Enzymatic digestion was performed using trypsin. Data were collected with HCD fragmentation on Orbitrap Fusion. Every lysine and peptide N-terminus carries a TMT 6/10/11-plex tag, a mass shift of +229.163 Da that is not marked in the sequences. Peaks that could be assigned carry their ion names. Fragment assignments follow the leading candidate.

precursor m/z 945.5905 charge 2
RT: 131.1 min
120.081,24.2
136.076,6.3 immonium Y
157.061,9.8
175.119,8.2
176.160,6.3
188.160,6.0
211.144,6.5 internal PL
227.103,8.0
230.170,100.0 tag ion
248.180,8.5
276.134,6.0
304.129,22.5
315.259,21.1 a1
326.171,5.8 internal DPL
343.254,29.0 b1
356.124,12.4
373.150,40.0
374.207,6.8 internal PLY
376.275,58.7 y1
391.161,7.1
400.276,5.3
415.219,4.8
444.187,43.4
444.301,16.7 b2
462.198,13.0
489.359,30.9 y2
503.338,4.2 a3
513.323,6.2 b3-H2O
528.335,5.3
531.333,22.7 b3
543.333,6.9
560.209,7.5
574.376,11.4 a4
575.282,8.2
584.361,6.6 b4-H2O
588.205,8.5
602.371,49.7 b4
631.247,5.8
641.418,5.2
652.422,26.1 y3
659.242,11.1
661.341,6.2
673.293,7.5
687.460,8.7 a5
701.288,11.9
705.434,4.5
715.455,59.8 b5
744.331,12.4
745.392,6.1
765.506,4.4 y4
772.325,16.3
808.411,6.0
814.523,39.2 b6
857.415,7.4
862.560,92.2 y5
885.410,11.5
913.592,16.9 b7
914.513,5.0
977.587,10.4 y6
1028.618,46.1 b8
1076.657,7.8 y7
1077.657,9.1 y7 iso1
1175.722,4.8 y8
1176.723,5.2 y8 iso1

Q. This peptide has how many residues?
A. Length: 13 residues.

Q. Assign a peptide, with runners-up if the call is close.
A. LTSALVVDPLYLK (0.99)